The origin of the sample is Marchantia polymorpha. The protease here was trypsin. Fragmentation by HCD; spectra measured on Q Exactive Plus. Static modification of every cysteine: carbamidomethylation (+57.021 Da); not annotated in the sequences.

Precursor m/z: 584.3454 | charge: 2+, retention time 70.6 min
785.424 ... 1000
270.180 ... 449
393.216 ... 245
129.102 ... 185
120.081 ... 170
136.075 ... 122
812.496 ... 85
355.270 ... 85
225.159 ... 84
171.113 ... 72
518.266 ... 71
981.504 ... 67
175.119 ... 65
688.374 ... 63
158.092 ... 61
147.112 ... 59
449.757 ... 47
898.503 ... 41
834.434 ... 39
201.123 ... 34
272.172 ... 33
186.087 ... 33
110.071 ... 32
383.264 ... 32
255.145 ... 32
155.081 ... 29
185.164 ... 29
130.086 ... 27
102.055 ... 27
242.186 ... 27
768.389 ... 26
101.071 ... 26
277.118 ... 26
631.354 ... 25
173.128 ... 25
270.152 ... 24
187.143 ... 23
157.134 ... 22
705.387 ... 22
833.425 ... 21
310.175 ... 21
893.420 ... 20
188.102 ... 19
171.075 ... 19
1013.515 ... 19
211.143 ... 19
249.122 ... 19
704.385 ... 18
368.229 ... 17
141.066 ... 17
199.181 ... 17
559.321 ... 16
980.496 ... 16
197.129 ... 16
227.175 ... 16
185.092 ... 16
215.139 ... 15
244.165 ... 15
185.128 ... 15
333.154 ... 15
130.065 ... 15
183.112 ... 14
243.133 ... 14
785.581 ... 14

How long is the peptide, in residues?
The peptide has 12 residues.

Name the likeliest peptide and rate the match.
LGVIPGIGGTQR (0.99)

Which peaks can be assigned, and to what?
101.071  immonium Q
155.081  int. PG
158.092  y1-NH3
171.113  b2
175.119  y1
211.143  int. IP
242.186  a3
270.180  b3
355.270  a4
383.264  b4
393.216  y8 2+
449.757  y9 2+
518.266  y5
631.354  y6
688.374  y7
785.424  y8
898.503  y9

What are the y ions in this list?
y1, y5, y6, y7, y8 and y9.

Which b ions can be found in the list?
b2, b3 and b4.

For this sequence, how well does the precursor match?
From the calculated m/z, 584.3459, an error of -0.8 ppm follows.